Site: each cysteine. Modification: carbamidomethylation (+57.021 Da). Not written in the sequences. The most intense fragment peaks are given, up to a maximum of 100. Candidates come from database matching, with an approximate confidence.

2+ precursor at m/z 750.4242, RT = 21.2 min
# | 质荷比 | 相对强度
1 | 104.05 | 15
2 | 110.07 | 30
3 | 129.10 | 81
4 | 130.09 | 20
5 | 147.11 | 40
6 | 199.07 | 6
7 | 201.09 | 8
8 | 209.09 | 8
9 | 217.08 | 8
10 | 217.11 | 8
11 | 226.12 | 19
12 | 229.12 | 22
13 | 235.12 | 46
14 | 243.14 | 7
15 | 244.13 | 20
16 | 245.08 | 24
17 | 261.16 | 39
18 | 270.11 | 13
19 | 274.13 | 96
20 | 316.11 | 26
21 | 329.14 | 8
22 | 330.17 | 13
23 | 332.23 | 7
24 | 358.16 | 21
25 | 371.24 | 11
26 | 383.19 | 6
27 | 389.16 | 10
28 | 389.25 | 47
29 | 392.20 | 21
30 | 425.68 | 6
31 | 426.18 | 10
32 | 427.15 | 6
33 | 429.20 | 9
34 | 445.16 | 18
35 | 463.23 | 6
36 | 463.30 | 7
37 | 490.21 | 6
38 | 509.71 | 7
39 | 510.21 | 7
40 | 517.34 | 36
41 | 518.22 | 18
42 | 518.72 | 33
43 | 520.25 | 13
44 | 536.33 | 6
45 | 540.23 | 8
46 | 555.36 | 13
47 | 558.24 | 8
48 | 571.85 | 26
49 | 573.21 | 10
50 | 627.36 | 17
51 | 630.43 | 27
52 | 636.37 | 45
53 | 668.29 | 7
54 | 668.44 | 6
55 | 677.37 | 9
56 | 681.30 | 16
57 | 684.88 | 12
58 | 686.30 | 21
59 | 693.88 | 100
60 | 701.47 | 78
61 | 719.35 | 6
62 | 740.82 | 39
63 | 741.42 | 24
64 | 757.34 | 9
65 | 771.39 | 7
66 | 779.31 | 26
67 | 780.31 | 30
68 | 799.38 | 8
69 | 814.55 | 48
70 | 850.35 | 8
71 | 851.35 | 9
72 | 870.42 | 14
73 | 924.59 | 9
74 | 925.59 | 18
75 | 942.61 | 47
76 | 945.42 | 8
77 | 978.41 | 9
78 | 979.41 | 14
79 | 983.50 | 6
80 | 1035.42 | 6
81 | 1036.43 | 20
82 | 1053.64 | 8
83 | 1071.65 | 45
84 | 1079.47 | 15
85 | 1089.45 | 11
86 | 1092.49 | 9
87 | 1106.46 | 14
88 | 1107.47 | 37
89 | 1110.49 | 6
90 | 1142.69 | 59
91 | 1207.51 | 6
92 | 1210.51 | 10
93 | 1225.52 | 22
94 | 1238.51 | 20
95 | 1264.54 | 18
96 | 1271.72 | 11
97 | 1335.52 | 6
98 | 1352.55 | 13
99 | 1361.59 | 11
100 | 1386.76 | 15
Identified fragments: 147.11: y1; 332.23: y3; 389.25: y4; 517.34: y5; 630.43: y6; 701.47: y7; 814.55: y8; 942.61: y9; 1071.65: y10; 536.33: y10²⁺; 1142.69: y11; 571.85: y11²⁺; 1271.72: y12; 636.37: y12²⁺; 1386.76: y13; 693.88: y13²⁺; 229.12: b2; 358.16: b3; 429.20: b4; 558.24: b5; 686.30: b6; 799.38: b7; 870.42: b8; 983.50: b9; 677.37: b13²⁺; 129.10: y1-H2O; 130.09: y1-NH3; 371.24: y4-H2O; 925.59: y9-NH3; 463.30: y9-NH3²⁺; 1053.64: y10-H2O; 627.36: y12-H2O²⁺; 684.88: y13-H2O²⁺; 540.23: b5-H2O; 668.29: b6-H2O; 330.17: a3; 771.39: a7; 741.42: prec-H2O²⁺; 201.09: internal EA; 217.08: internal DE-CO; 243.14: internal KGG; 245.08: internal DE; 316.11: internal DEA; 329.14: internal AEQ; 445.16: internal DEAE
Best candidate: LDEAEQLALKGGKK
ID confidence: tentative
Lower-ranked matches: LDEAEQIALKGGKK (tentative)
I/L variants: identical fragment masses.

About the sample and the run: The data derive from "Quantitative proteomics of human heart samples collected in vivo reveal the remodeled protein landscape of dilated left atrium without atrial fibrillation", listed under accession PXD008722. Taxonomy: Homo sapiens. Sample details: material: right atrium biopsy; clinical group: mitral valve regurgitation; fraction: 9. Proteins were subjected to digestion with trypsin. Instrument: Q Exactive; fragmentation: HCD.